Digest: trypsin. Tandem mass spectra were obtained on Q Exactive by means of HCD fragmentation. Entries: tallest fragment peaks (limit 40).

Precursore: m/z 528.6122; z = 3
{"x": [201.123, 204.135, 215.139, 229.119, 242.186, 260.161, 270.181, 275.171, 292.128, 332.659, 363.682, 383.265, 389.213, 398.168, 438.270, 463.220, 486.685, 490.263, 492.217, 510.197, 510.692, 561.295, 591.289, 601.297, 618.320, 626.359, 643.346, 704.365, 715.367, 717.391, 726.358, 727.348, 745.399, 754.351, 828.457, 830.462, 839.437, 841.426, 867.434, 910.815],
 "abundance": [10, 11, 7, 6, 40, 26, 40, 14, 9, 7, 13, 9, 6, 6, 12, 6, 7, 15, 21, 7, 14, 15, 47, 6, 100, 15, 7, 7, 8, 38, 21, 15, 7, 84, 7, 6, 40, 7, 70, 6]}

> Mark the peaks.
y2 = 204.135, int LVG = 270.181, y3 = 275.171, y4 = 389.213, y5 = 490.263, b4 = 492.217, y6 = 561.295, b5 = 591.289, y7-NH3 = 601.297, y7 = 618.320, y8 = 717.391, a6 = 726.358, b6 = 754.351, y9 = 830.462, a7 = 839.437, b7 = 867.434

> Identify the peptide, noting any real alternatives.
- YRGDVYLVGATNAGK (99%)

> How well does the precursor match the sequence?
Calculated m/z 528.6107 implies an error of +2.8 ppm.

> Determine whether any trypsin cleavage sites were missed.
The enzyme failed to cut after R2, giving a count of 1.